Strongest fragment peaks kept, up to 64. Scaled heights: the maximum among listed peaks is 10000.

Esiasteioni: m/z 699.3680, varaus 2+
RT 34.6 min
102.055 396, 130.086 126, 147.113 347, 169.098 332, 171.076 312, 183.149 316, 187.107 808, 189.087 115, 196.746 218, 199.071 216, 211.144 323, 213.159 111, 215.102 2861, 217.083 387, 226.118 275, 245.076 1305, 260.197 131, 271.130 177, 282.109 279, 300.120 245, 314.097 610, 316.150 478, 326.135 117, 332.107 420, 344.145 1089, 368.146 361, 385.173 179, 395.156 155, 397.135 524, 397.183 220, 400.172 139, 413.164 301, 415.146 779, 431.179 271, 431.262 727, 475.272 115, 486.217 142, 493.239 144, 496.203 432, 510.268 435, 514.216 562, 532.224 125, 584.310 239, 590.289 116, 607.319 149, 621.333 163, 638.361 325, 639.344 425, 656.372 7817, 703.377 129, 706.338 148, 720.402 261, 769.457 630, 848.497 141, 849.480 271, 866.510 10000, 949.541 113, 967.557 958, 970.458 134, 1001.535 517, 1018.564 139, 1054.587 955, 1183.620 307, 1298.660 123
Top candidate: VDESTPLPQGNLK
Assignment confidence: very high, 99%
Elemental formula: C60H100N16O22
Mass error: +1.2 ppm
Intensity explained: 84%
Cleavages seen: 10 of 12
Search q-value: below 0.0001
Source protein: histidine kinase (SMACR_04951, A0A8S8ZZZ3)
Location: 22-34
Species: Sordaria macrospora
Observed mass: 1396.721 Da
Stretches of unproven order: P8-Q9, G10-N11
Assigned peaks: {"147.113": "y1 +K", "260.197": "y2 +L", "431.262": "y4 +GN", "656.372": "y6 +PQ", "769.457": "y7 +L", "866.510": "y8 +P", "967.557": "y9 +T", "1054.587": "y10 +S", "1298.660": "y12 +DE", "215.102": "b2 +VD", "344.145": "b3 +E", "431.179": "b4 +S", "532.224": "b5 +T", "130.086": "y1-NH3", "639.344": "y6-NH3", "849.480": "y8-NH3", "949.541": "y9-H2O", "475.272": "y9-H2O++", "326.135": "b3-H2O", "413.164": "b4-H2O", "514.216": "b5-H2O", "187.107": "a2", "316.150": "a3", "171.076": "internal-ST-H2O", "183.149": "internal-PL-CO", "189.087": "internal-ST", "199.071": "internal-ES-H2O", "211.144": "internal-PL", "217.083": "internal-ES", "226.118": "internal-PQ", "245.076": "internal-DE", "314.097": "internal-DES-H2O", "332.107": "internal-DES", "397.183": "internal-PQGN", "510.268": "internal-PQGNL", "607.319": "internal-PLPQGN", "102.055": "imm(E)"}

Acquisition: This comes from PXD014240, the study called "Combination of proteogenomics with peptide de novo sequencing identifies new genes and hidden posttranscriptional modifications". Sample source (organism): Sordaria macrospora. Experimental condition: strain: R19027 (wild type); genotype: wild type; genome: PRJNA391581; material: mycelium; time: 7 days; medium: BMM liquid medium; method: trypsin digestion, pH 8. Proteolytic enzyme: trypsin.